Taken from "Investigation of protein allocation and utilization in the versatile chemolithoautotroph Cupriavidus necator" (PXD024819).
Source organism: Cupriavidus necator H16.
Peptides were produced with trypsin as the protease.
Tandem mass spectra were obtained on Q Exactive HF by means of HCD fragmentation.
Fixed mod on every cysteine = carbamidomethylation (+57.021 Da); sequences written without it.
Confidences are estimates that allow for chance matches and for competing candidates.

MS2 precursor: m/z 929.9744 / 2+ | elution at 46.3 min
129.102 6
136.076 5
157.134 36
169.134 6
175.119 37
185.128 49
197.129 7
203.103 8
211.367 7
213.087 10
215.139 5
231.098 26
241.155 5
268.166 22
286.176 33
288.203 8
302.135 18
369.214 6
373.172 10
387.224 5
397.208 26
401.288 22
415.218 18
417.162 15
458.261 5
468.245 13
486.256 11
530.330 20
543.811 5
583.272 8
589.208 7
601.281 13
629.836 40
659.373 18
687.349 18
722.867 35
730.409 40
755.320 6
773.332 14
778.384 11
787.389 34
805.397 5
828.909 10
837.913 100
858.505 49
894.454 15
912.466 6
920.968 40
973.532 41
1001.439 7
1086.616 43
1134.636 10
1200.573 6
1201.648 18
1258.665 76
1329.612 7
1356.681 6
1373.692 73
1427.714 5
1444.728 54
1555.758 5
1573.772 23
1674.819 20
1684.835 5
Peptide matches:
  ALTEADGDLDKAEELLR | 0.99
Chemical formula: C78H131N21O31
Calculated mass: 1857.9320 Da
Precursor error: +1.2 ppm
Matched intensity: 94%
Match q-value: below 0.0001
Protein: Elongation factor Ts (tsf, Q0KA17)
Observed mass: 1857.934 Da
What each peak is: 157.134 is a2, 175.119 is y1, 185.128 is b2, 197.129 is LT-H2O internal, 203.103 is TE-CO internal, 213.087 is TE-H2O internal, 215.139 is LT internal, 231.098 is TE internal, 268.166 is b3-H2O, 286.176 is b3, 288.203 is y2, 302.135 is TEA internal, 387.224 is a4, 397.208 is b4-H2O, 401.288 is y3, 415.218 is b4, 417.162 is TEAD internal, 458.261 is a5, 468.245 is b5-H2O, 486.256 is b5, 530.330 is y4, 543.811 is y9++, 583.272 is b6-H2O, 601.281 is b6, 629.836 is y11++, 659.373 is y5, 687.349 is y12++, 722.867 is y13++, 730.409 is y6, 755.320 is b8-H2O, 773.332 is b8, 778.384 is y14-H2O++, 787.389 is y14++, 828.909 is y15-H2O++, 837.913 is y15++, 858.505 is y7, 894.454 is y16++, 920.968 is prec-H2O++, 973.532 is y8, 1001.439 is b10, 1086.616 is y9, 1200.573 is b12, 1201.648 is y10, 1258.665 is y11, 1329.612 is b13, 1373.692 is y12, 1427.714 is y13-NH3, 1444.728 is y13, 1555.758 is y14-H2O, 1573.772 is y14, 1674.819 is y15, 1684.835 is b16